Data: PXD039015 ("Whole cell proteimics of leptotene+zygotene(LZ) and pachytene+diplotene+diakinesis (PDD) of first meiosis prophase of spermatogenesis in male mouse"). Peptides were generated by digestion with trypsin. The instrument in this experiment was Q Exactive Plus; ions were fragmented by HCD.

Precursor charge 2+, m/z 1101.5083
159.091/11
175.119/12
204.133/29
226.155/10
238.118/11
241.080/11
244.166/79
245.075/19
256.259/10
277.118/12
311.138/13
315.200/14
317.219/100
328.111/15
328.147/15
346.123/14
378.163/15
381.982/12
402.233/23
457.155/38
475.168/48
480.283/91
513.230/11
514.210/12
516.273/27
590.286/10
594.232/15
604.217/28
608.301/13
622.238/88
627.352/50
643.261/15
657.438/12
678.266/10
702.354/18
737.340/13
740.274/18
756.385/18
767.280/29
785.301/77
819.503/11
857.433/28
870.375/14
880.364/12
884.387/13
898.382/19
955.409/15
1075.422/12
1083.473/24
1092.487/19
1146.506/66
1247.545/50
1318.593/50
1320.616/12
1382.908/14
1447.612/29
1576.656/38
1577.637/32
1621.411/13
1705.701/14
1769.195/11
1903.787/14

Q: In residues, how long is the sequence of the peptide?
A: The peptide is 21 residues long.

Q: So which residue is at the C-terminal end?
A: Lysine [K].

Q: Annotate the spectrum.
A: immonium W = 159.091, y2-H2O = 226.155, y2 = 244.166, y3 = 315.200, int PTE = 328.147, y4 = 402.233, y5 = 516.273, b7-H2O = 608.301, y6 = 702.354, b8-H2O = 737.340, b9 = 884.387, p-H2O^2 = 1092.487, y10 = 1146.506, y11 = 1247.545, y12 = 1318.593, y13 = 1447.612, y14 = 1576.656, y15 = 1705.701, y17 = 1903.787

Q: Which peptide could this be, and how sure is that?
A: AGLGPTEEEATGEEEWNSAPK
Posterior probability: 90%
Close rivals: none

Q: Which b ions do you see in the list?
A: b9.

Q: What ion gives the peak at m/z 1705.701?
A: Peak m/z 1705.701 -> y15: the last 15 residues (EEEATGEEEWNSAPK), charge 1+.

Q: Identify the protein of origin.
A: Protein timeless homolog (Timeless, Q9R1X4), residues 1138 to 1158.

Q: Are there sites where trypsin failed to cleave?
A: None.